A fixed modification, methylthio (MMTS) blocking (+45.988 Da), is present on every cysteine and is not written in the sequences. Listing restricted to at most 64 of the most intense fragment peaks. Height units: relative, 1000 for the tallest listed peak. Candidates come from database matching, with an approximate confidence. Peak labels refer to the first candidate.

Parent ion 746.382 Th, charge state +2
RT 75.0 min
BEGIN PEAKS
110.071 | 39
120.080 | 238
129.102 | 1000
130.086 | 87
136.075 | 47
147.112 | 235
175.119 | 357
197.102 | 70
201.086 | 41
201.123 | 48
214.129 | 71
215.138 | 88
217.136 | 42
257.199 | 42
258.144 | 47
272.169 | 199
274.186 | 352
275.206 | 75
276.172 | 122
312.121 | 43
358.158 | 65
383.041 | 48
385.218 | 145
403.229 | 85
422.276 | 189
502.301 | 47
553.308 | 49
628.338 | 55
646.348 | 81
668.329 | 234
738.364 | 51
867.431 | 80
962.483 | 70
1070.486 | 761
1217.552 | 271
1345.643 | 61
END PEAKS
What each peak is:
120.080 Imm-F
129.102 y1-H2O+
130.086 y1-NH3+
147.112 y1+
197.102 b2-NH3+
214.129 b2+
275.206 y2+
422.276 y3+
553.308 b5+
668.329 b6+
1070.486 b9+
1217.552 b10+
1345.643 b11+
Ranking:
  GRIPEDTWDFKK (confident)
PTMs: none; Theoretical neutral mass: 1490.7518 Da; Intensity explained: 60%; Bond coverage: 6 of 11; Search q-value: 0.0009; Protein: Pyruvate dehydrogenase E1 component subunit alpha, mitochondrial (PDA1, P16387); Species: Saccharomyces cerevisiae

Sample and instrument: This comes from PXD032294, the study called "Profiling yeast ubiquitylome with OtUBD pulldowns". The biological material was derived from Saccharomyces cerevisiae. Sample details: material: whole cell lysate, affinity pulldown eluate; medium: YPD; time: mid-exponential phase. Proteolysis was carried out with trypsin. What were the spectra measured on? Q Exactive.